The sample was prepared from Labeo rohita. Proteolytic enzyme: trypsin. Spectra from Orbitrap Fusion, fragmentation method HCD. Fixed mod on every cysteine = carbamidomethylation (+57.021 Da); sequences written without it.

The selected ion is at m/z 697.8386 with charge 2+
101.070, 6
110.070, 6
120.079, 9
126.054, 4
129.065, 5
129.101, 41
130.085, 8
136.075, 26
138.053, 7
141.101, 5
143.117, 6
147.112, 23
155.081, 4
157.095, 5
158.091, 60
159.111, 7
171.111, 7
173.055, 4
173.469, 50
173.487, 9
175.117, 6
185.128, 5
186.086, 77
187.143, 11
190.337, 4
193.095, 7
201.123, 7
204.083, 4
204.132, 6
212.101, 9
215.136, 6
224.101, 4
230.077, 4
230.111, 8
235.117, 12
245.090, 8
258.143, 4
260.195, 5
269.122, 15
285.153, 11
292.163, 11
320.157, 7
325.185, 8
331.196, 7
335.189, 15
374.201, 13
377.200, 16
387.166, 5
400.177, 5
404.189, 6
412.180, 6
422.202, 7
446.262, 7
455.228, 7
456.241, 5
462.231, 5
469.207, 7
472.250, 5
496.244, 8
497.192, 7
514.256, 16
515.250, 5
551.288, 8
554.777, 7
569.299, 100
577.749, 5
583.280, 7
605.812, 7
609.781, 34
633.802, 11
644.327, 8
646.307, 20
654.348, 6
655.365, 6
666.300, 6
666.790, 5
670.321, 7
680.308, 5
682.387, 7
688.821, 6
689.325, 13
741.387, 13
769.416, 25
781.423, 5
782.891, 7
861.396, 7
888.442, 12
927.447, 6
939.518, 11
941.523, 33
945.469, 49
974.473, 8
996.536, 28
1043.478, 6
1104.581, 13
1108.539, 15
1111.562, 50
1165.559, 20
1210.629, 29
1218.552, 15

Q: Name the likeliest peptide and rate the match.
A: GATGYGFNLHTEK
Confidence: 99%

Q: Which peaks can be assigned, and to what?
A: 147.112 [y1 +K] | 377.200 [y3 +TE] | 514.256 [y4 +H] | 741.387 [y6 +NL] | 888.442 [y7 +F] | 945.469 [y8 +G] | 1108.539 [y9 +Y] | 554.777 [y9++] | 1165.559 [y10 +G] | 583.280 [y10++] | 633.802 [y11++ +T] | 129.065 [b2 +GA] | 230.111 [b3 +T] | 129.101 [y1-H2O] | 130.085 [y1-NH3] | 258.143 [y2-H2O] | 496.244 [y4-H2O] | 927.447 [y8-H2O] | 212.101 [b3-H2O] | 269.122 [b4-H2O] | 101.070 [a2] | 688.821 [parent-H2O++] | 689.325 [parent-NH3++] | 110.070 [immonium H] | 120.079 [immonium F] | 136.075 [immonium Y]